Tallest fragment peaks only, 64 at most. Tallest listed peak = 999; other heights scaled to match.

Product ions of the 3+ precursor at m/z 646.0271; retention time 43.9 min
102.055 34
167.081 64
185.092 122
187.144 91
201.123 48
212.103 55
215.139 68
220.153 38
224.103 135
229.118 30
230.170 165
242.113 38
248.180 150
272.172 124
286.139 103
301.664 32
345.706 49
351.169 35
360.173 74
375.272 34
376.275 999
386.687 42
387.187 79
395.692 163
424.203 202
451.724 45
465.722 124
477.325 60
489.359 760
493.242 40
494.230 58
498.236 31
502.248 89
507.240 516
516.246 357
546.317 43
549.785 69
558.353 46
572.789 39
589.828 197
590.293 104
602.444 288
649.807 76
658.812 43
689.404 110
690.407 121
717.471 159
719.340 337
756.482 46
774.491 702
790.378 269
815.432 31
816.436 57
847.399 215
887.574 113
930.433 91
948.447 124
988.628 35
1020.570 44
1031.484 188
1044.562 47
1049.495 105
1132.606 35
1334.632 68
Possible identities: {"(tmt)-SSGEEAGTTLGDLLK(tmt)": 0.99}
Mods: a TMT 6/10/11-plex tag on the N-terminus and a TMT 6/10/11-plex tag on K15; Calculated mass: 1935.0566 Da; Intensity explained: 59%; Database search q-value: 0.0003; Measured neutral mass: 1935.059 Da; Residues whose order the peaks leave open: S1-E4
Assignments:
ion	m/z
E immonium	102.055
internal TL-CO	187.144
internal DL-CO	201.123
internal TL	215.139
internal DL	229.118
cleaved tag	230.170
internal LGD	286.139
y1	376.275
internal TLGD	387.187
y2	489.359
b4	590.293
y3	602.444
y4	717.471
b5	719.340
y5-H2O	756.482
y5	774.491
b6	790.378
b7	847.399
y6	887.574
b8-H2O	930.433
b8	948.447
y7	988.628
b9-H2O	1031.484
b9	1049.495
b12	1334.632

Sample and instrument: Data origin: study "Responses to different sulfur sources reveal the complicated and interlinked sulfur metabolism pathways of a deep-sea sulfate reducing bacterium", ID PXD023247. The sample under study is from Oceanidesulfovibrio marinus. Recorded for this sample: run type: fraction series; strain: CS1; material: cells. The proteins were cleaved with trypsin. Fragmentation by HCD; spectra measured on Q Exactive Plus.